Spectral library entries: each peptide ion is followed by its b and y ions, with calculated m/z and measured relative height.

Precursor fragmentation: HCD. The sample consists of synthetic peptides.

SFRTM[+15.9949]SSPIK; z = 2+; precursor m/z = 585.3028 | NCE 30
147.113, 100.0 y1
235.108, 6.1 b2
260.197, 7.7 y2
357.250, 41.3 y3
363.666, 1.5 b6++
391.209, 7.1 b3
407.182, 23.5 b7++
444.282, 8.3 y4
455.708, 24.7 b8++
492.257, 4.5 b4
512.250, 4.4 b9++
639.292, 7.0 b5
726.324, 9.5 b6
779.397, 6.0 y7
813.356, 85.4 b7
1023.493, 71.4 b9

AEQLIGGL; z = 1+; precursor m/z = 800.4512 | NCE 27
132.102, 0.6 y1
189.123, 1.9 y2
201.087, 8.7 b2
246.145, 4.4 y3
329.146, 99.2 b3
359.229, 7.9 y4
442.230, 100.0 b4
472.313, 6.0 y5
555.314, 18.6 b5
600.372, 2.6 y6
612.335, 5.2 b6
669.357, 3.7 b7

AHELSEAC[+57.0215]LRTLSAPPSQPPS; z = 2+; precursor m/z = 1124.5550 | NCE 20
203.103, 3.0 y2
209.103, 1.4 b2
300.155, 62.9 y3
338.146, 3.1 b3
428.214, 2.3 y4
451.230, 2.3 b4
538.262, 1.0 b5
612.299, 3.1 y6
667.305, 1.9 b6
709.352, 100.0 y7
738.342, 3.5 b7
780.389, 6.4 y8
818.909, 1.8 b15++
867.421, 3.9 y9
867.436, 3.9 b16++
898.372, 1.4 b8
910.952, 1.3 b17++
974.981, 24.1 b18++
1011.456, 3.1 b9
1023.507, 4.3 b19++
1072.034, 1.9 b20++
1081.552, 1.5 y11
1167.557, 2.4 b10
1237.654, 2.9 y12
1268.605, 1.3 b11
1350.738, 1.2 y13
1381.689, 5.3 b12
1468.721, 5.5 b13
1510.768, 1.9 y14
1539.758, 56.9 b14
1581.805, 1.4 y15
1636.811, 1.0 b15
1820.896, 0.9 b17
1948.955, 15.5 b18

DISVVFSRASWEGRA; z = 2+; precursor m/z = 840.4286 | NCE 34
229.118, 23.9 b2
303.178, 52.7 y3
316.150, 30.9 b3
415.219, 10.9 b4
432.220, 4.1 y4
510.254, 4.2 y9++
514.287, 4.5 b5
583.789, 3.2 y10++
618.299, 4.8 y5
633.323, 3.8 y11++
661.356, 2.8 b6
682.857, 3.5 y12++
705.331, 10.5 y6
726.373, 9.3 y13++
776.369, 14.8 y7
782.915, 100.0 y14++
795.905, 22.9 b14++
904.489, 6.0 b8
1062.558, 3.8 b10
1166.570, 2.1 y10
1248.637, 24.5 b11
1265.639, 2.5 y11
1377.680, 12.4 b12
1434.701, 6.7 b13

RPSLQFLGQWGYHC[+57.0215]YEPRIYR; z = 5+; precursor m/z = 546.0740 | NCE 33
175.119, 14.5 y1
254.161, 22.4 b2
291.672, 14.6 b5++
341.193, 31.5 b3
352.714, 86.8 y5++
365.206, 9.9 b6++
417.235, 2.0 y6++
421.748, 4.9 b7++
431.877, 7.0 y9+++
451.266, 4.0 y3
454.277, 61.0 b4
486.231, 4.9 y10+++
498.767, 7.9 y7++
505.238, 11.4 y11+++
514.288, 2.0 b9++
567.265, 36.8 y12+++
578.782, 22.1 y8++
582.336, 100.0 b5
609.951, 2.7 y13+++
628.958, 46.4 y14+++
647.311, 47.5 y9++
666.653, 17.5 y15+++
704.420, 11.2 y5
715.676, 3.6 y16+++
728.843, 26.6 y10++
729.404, 52.5 b6
757.354, 99.8 y11++
758.362, 40.2 y17+++
759.365, 3.5 b18+++
850.394, 86.8 y12++
914.423, 3.9 y13++
942.934, 27.5 y14++

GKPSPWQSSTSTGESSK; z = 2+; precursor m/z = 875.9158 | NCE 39
147.113, 48.1 y1
186.124, 41.2 b2
234.145, 56.6 y2
283.176, 15.4 b3
321.177, 87.5 y3
450.219, 19.8 y4
507.241, 59.0 y5
608.289, 40.7 y6
691.315, 13.3 y13++
695.321, 47.7 y7
734.831, 11.8 y14++
796.368, 31.9 y8
883.400, 45.1 y9
970.432, 100.0 y10
1098.491, 38.0 y11
1284.570, 26.4 y12
1381.623, 31.3 y13

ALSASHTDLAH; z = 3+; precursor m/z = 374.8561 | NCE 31
156.077, 100.0 y1
185.128, 10.7 b2
227.114, 15.7 y2
228.116, 1.2 y4++
272.160, 0.4 b3
340.198, 5.6 y3
347.169, 14.6 y6++
390.685, 10.9 y7++
426.204, 4.8 y8++
455.225, 6.1 y4
469.720, 10.5 y9++
526.262, 1.6 y10++
556.273, 16.8 y5
668.336, 0.7 b7
693.331, 4.6 y6
780.363, 4.2 y7
783.363, 4.0 b8
851.401, 0.7 y8
896.447, 0.5 b9